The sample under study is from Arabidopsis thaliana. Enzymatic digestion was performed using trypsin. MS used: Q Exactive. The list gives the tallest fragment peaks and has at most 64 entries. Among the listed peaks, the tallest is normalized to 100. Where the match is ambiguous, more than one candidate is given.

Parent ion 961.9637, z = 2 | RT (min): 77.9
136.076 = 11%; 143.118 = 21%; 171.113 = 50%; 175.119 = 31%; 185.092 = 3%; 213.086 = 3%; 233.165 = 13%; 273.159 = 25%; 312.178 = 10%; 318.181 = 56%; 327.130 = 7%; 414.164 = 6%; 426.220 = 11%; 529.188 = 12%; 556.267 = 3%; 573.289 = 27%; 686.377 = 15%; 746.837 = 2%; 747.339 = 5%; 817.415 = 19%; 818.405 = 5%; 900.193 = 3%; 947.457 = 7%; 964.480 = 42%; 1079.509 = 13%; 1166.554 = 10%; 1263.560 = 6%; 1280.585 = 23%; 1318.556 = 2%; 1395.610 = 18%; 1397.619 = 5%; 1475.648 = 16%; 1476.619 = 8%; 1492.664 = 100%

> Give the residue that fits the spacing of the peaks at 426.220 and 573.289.
Gap 147.069: phenylalanine (F), residue mass 147.068.

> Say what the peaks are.
175.119	y1
312.178	y2
426.220	y3
573.289	y4
686.377	y5
817.415	y6
964.480	y7
1079.509	y8
1280.585	y10
1395.610	y11
1492.664	y12
746.837	y12²⁺
171.113	b2
318.181	b3
556.267	y4-NH3
947.457	y7-NH3
1263.560	y10-NH3
1475.648	y12-NH3
143.118	a2
185.092	int. PD-CO
213.086	int. PD
327.130	int. PDN
414.164	int. PDNS
529.188	int. PDNSD

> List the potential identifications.
AVFLPDNSDFMIFNHR
Chance of being right: 99%

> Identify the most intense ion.
m/z 1492.664, ion y12, the last 12 residues (PDNSDFMIFNHR), charge 1+.